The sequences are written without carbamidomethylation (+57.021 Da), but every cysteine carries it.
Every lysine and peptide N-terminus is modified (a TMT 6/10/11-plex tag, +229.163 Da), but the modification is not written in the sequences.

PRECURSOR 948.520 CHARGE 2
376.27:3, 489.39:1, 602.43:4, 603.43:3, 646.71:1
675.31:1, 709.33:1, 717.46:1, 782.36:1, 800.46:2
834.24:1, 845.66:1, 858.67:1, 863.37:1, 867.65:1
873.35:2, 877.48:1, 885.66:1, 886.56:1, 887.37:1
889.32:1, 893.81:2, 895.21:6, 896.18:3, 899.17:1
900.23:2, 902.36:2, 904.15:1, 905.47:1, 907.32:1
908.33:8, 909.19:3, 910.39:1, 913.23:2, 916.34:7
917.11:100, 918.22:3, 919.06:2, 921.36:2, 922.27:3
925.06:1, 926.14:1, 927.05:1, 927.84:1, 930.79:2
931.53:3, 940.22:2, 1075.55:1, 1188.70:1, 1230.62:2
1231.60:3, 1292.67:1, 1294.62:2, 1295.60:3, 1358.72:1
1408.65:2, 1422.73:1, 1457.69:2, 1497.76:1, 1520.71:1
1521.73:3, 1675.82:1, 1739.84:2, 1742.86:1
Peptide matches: {"NMSM(+15.99)LQTQDIIK": "50%", "NM(+15.99)SMLQTQDIIK": "25%"}
Labelled peaks, taking the likeliest candidate:
376.27 y1
602.43 y3
1294.62 b9

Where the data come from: The sample originates from Mus musculus. Protease: trypsin. Fragment spectra were generated by CID and measured on Orbitrap Fusion Lumos. The fragment scans are low resolution (about ±0.5 m/z).